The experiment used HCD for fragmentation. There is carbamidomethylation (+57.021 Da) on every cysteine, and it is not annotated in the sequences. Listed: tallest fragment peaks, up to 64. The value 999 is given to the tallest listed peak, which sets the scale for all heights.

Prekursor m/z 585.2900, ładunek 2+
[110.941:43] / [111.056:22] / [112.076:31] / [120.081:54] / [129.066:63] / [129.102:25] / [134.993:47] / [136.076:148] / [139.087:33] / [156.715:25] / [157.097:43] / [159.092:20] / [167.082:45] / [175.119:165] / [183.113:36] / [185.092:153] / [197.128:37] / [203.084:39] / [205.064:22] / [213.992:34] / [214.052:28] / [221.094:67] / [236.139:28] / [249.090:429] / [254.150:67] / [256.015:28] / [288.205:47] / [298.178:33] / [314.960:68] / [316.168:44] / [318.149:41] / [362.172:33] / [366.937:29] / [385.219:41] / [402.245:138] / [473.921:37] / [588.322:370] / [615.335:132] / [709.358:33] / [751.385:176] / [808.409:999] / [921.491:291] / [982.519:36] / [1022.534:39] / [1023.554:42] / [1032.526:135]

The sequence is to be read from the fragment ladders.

Since the precursor at m/z 585.2900 has charge 2+, its neutral mass is 1168.565 Da.

With water plus a proton (19.018) as the starting point, the y ladder from the C-terminus reads:
y1 175.119: +156.101 = R
y2 288.205: +113.086 = L/I
y3 402.245: +114.040 = N
y4 588.322: +186.077 = W
y5 751.385: +163.063 = Y
y6 808.409: +57.024 = G
y7 921.491: +113.082 = L/I
y8 1022.534: +101.043 = T
Intact peptide (MH+) less the final y ion: 147.04 = M(+15.99)

b series, read from the N-terminus, starting from a proton (1.007):
b2 249.090: +248.083 = possibly M(+15.99) + T
b3 362.172: +113.082 = L/I

Peptide: M(+15.99)TLGYWNIR | calculated mass: 1168.570 Da. Caveat: nothing in these steps tells L from I.

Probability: 0.99
Matched peaks: 808.409: y6, 249.090: b2, 588.322: y4, 921.491: y7, 751.385: y5, 175.119: y1, 185.092: b2-CH4SO, 136.076: Y immonium, 402.245: y3, 221.094: a2, 288.205: y2, 385.219: y3-NH3, 1022.534: y8, 298.178: b3-CH4SO, 362.172: b3, 159.092: W immonium